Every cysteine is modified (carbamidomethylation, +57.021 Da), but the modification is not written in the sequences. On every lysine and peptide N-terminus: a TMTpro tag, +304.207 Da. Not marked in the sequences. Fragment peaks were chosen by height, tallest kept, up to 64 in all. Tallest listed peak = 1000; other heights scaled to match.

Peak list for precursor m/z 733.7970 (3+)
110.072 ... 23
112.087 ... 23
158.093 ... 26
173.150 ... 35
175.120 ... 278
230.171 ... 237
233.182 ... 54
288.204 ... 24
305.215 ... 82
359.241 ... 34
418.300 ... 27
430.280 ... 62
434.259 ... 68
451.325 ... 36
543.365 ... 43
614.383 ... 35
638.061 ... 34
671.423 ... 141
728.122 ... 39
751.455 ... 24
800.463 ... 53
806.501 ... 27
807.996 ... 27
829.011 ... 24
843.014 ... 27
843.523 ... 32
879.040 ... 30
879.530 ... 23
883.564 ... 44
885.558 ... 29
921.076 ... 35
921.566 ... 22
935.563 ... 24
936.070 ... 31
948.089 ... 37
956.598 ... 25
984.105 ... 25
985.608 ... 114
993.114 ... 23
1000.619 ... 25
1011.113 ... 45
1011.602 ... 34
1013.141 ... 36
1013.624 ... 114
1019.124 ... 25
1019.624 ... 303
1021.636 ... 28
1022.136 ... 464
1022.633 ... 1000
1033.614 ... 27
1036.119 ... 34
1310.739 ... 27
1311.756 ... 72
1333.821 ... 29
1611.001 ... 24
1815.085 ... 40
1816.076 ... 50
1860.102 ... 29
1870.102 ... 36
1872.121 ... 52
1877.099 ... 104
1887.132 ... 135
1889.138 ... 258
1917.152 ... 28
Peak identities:
y1+ +R: 175.120
y2+ +L: 288.204
y3+ +A: 359.241
y4+ +A: 430.280
y5+ +L: 543.365
y6+ +Q: 671.423
y7+ +E: 800.463
y9+ +TK: 1333.821
y10++ +K: 883.564
b1+ +E: 434.259
b6++: 829.011
b7++ +L: 885.558
b8++ +A: 921.076
b9++ +A: 956.598
b10++ +L: 1013.141
y1-NH3+: 158.093
b9-NH3++: 948.089
precursor-NH3+++: 728.122
imm. R-NH3: 112.087
intact tag: 305.215
Assignment: EKTKEQLAALR [99%]
Theoretical neutral mass: 2198.3568 Da | Matched intensity: 23% | Bonds covered: 9 of 10 | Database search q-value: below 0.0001 | From protein: ATPase inhibitor, mitochondrial (Atp5if1, O35143) | Organism: Mus musculus | Order not fixed by the main ion series: T3-K4

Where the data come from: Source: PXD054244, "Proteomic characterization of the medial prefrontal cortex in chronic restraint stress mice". The sample was obtained from Mus musculus. The protease used was trypsin. MS used: Orbitrap Fusion Lumos.